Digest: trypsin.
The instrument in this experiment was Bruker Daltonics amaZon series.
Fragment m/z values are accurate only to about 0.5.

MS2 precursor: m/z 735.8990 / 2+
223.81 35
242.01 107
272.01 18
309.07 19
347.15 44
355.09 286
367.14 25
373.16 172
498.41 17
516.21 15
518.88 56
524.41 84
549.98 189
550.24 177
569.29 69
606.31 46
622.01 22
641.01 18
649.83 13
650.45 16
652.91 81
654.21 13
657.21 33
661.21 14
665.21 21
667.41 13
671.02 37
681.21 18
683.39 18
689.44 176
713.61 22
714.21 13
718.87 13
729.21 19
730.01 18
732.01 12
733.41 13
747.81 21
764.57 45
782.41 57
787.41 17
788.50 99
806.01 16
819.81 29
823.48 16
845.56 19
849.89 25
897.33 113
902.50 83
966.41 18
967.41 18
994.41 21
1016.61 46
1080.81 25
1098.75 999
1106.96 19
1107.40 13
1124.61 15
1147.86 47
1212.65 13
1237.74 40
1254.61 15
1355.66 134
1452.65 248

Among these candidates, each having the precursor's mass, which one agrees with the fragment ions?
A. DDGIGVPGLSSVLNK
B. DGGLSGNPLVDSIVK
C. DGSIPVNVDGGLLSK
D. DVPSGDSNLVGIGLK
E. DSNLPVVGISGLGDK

Select C (DGSIPVNVDGGLLSK).

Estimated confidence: almost certain, 99%
Ions assigned: 347.15 -> y3 | 689.44 -> y7 | 788.50 -> y8 | 902.50 -> y9 | 1098.75 -> y11 | 549.98 -> y11²⁺ | 606.31 -> y12²⁺ | 1355.66 -> y14 | 373.16 -> b4 | 569.29 -> b6 | 782.41 -> b8 | 897.33 -> b9 | 1237.74 -> b13 | 242.01 -> b3-H2O | 355.09 -> b4-H2O | 665.21 -> b7-H2O | 764.57 -> b8-H2O | 994.41 -> b11-NH3